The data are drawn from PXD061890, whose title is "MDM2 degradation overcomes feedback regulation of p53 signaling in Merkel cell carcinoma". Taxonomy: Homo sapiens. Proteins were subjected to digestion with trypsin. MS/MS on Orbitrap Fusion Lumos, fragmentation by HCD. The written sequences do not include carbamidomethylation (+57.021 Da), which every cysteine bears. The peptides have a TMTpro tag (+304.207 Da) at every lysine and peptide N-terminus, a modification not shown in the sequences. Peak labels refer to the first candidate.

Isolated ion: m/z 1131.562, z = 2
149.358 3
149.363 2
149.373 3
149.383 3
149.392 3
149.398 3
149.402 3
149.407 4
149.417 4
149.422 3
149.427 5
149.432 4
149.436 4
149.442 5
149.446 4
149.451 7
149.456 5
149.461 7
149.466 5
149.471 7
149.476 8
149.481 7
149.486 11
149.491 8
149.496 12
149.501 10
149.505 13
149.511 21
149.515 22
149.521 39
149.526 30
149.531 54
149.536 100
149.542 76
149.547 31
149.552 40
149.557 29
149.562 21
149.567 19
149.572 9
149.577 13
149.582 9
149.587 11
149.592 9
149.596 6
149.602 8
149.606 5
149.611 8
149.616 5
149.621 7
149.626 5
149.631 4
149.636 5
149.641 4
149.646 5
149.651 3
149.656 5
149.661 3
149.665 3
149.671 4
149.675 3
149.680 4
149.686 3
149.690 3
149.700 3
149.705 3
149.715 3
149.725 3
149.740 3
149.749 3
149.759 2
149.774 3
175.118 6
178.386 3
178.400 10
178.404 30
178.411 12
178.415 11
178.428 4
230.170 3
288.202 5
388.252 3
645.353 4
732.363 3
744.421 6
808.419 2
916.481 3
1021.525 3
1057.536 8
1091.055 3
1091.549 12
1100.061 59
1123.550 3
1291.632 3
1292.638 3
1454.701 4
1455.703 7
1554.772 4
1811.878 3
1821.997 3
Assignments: 175.118 is y1, 288.202 is y2, 732.363 is y6, 916.481 is y8, 1291.632 is y11, 1454.701 is y12, 808.419 is b4, 645.353 is b3-CH4SO, 744.421 is b4-CH4SO, 1021.525 is b6-CH4SO, 1292.638 is y11 M+1
Proposed peptides:
1. M(ox)QEVYNFNAINNSEIR (prob. 0.90)
Monoisotopic mass: 2261.1071 Da
Intensity explained: 4%
Backbone bonds with an ion: 6 of 15
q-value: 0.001
Neutral mass: 2261.109 Da
Residues whose order the peaks leave open: M1-V4, N6-N8, A9-I10, N11-E14